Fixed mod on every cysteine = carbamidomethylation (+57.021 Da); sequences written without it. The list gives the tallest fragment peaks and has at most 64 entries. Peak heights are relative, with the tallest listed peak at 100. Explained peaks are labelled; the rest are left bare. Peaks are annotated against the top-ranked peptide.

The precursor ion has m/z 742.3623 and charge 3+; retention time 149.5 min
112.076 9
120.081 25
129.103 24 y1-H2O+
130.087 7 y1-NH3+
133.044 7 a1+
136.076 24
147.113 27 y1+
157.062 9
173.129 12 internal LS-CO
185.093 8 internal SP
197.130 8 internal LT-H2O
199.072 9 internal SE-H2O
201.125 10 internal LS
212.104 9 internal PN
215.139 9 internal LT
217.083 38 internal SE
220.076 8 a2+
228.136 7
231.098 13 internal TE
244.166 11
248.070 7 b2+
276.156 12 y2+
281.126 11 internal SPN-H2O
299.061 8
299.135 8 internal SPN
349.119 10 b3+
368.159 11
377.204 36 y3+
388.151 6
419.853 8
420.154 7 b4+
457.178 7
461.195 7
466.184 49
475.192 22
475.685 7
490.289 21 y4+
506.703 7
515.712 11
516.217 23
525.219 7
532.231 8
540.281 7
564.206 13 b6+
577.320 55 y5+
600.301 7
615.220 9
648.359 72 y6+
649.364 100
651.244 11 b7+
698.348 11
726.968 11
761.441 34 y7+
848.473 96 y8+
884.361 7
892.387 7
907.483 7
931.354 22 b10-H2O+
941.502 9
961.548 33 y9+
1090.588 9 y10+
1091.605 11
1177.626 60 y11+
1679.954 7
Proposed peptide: CSTAGSSPNSVSELSLASLTEK
How sure: 99%
Competing matches: none
PTMs: only the fixed ones
Calculated mass: 2224.0529 Da
Mass error: +5.5 ppm
Explained intensity: 61%
Cleavages seen: 16 of 21
From protein: Cytospin-B (SPECC1, Q5M775)

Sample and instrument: Sample: Homo sapiens. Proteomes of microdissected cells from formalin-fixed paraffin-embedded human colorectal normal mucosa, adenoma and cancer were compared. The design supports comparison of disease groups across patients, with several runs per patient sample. Experimental condition: material: colorectal tissue, microdissected cells (FFPE); clinical group: adenoma. The peptides come from proteins digested with trypsin. Fragmentation = HCD.